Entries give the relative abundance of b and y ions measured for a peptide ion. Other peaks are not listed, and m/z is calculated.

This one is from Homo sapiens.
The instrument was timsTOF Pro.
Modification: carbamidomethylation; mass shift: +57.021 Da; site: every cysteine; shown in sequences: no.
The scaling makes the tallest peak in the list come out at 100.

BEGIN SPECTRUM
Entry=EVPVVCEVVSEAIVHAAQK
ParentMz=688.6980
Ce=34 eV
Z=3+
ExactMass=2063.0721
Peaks
275.17 : 57 "y2"
346.21 : 97 "y3"
417.25 : 100 "y4"
554.30 : 76 "y5"
576.82 : 72 "y11^2"
653.37 : 29 "y6"
690.88 : 76 "y13^2"
766.46 : 42 "y7"
813.38 : 82 "b7"
820.43 : 97 "y15^2"
837.49 : 59 "y8"
966.54 : 89 "y9"
1053.57 : 26 "y10"
1152.64 : 47 "y11"
1251.71 : 99 "y12"
1639.85 : 10 "y15"
END SPECTRUM

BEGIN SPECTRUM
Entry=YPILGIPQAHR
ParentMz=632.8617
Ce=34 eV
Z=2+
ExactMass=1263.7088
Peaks
487.29 : 100 "b4"
544.31 : 95 "b5"
608.33 : 81 "y5"
721.41 : 27 "y6"
778.43 : 81 "y7"
882.51 : 52 "b8"
891.52 : 98 "y8"
1004.60 : 44 "y9"
END SPECTRUM

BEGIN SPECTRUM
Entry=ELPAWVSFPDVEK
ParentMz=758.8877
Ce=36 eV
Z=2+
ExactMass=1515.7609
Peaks
243.13 : 35 "b2"
276.16 : 40 "y2"
340.19 : 27 "b3"
375.22 : 32 "y3"
411.22 : 55 "b4"
587.30 : 100 "y5"
597.30 : 20 "b5"
696.37 : 17 "b6"
734.37 : 59 "y6"
783.40 : 13 "b7"
821.40 : 56 "y7"
920.47 : 44 "y8"
930.47 : 20 "b8"
1106.55 : 40 "y9"
1177.59 : 40 "y10"
1274.64 : 36 "y11"
END SPECTRUM

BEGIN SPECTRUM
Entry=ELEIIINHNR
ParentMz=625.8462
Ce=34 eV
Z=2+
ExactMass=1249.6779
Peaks
243.13 : 43 "b2"
426.22 : 100 "y3"
540.26 : 46 "y4"
653.35 : 51 "y5"
766.43 : 51 "y6"
879.52 : 57 "y7"
1008.56 : 31 "y8"
END SPECTRUM